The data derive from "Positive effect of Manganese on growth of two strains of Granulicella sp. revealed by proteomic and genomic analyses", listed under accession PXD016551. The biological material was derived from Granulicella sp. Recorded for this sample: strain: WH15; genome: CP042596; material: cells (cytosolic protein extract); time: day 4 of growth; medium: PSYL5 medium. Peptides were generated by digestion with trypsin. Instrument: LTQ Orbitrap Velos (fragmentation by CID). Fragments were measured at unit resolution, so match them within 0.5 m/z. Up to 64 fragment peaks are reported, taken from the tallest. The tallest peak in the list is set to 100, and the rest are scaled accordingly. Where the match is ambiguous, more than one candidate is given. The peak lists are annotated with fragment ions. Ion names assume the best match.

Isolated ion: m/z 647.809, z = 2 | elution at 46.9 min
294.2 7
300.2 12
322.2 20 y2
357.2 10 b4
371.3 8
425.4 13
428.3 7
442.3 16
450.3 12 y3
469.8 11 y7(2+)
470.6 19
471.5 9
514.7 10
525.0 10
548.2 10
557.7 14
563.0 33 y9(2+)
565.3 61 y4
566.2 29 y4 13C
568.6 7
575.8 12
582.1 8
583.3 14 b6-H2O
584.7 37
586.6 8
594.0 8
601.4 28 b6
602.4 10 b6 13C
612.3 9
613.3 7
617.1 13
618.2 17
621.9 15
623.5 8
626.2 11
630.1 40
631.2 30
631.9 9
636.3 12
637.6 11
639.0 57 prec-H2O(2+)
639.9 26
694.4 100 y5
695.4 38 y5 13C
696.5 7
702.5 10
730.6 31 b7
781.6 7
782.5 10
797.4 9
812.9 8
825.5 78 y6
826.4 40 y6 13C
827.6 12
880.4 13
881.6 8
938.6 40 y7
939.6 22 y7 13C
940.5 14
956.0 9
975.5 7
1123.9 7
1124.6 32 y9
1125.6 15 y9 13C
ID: AVGELMEN(deam)QFR - very likely; else AVGELMENQ(deam)FR - long shot
Modified residues: deamidation on N8; Elemental formula: C55H87N15O19S; Calculated monoisotopic mass: 1293.6023 Da; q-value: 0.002; Measured neutral mass: 1293.603 Da